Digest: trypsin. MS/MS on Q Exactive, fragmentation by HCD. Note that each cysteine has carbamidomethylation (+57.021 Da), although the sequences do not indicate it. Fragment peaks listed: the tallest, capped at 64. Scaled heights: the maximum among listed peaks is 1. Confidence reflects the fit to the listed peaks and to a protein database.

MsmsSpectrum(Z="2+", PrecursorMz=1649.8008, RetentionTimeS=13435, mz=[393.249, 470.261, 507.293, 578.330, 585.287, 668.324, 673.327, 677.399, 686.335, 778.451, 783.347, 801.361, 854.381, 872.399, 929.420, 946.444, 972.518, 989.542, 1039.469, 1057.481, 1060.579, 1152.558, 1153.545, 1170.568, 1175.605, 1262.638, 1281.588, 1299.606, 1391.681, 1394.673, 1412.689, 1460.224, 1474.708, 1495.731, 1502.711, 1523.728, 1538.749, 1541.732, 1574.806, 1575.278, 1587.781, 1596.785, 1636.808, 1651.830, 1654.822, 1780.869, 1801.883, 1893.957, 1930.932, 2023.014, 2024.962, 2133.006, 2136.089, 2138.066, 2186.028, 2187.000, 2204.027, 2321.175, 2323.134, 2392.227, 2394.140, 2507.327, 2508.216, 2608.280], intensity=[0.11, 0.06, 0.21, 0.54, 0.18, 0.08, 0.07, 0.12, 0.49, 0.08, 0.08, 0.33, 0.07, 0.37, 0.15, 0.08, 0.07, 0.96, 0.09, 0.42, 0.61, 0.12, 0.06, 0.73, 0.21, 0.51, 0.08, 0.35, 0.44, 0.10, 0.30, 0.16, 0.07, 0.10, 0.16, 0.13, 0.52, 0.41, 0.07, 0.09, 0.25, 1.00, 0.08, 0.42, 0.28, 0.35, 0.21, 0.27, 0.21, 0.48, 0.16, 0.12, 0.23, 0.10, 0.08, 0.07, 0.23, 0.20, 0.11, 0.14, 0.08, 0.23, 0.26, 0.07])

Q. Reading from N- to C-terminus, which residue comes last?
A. Lysine, symbol K.

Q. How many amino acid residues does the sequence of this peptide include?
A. Its length is 30 residues.

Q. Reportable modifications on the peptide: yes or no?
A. Yes. Modification list: acetylation on the N-terminus and oxidation on M5.

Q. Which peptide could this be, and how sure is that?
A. {"[+42.0106]-TTALM[+15.9949]DTDAGQIELELFESDAPNTVANFVK": "fairly confident, 90%"}

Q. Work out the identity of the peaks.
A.
* 393.249 = y(3) +FVK
* 507.293 = y(4) +N
* 578.330 = y(5) +A
* 677.399 = y(6) +V
* 778.451 = y(7) +T
* 989.542 = y(9) +PN
* 1060.579 = y(10) +A
* 1175.605 = y(11) +D
* 1262.638 = y(12) +S
* 1391.681 = y(13) +E
* 1538.749 = y(14) +F
* 1651.830 = y(15) +L
* 1780.869 = y(16) +E
* 1893.957 = y(17) +L
* 2023.014 = y(18) +E
* 2136.089 = y(19) +I
* 2321.175 = y(21) +GQ
* 2608.280 = y(24) +TDA
* 972.518 = y(9)-NH3

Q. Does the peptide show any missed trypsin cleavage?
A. None.

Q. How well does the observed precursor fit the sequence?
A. Compared with the calculated m/z (1649.7872), the error amounts to +8.2 ppm.

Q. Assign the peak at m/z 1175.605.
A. The signal at m/z 1175.605 corresponds to y(11), namely the last 11 residues (DAPNTVANFVK), charge 1+.

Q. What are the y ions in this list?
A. y3, y4, y5, y6, y7, y9, y10, y11, y12, y13, y14, y15, y16, y17, y18, y19, y21 and y24.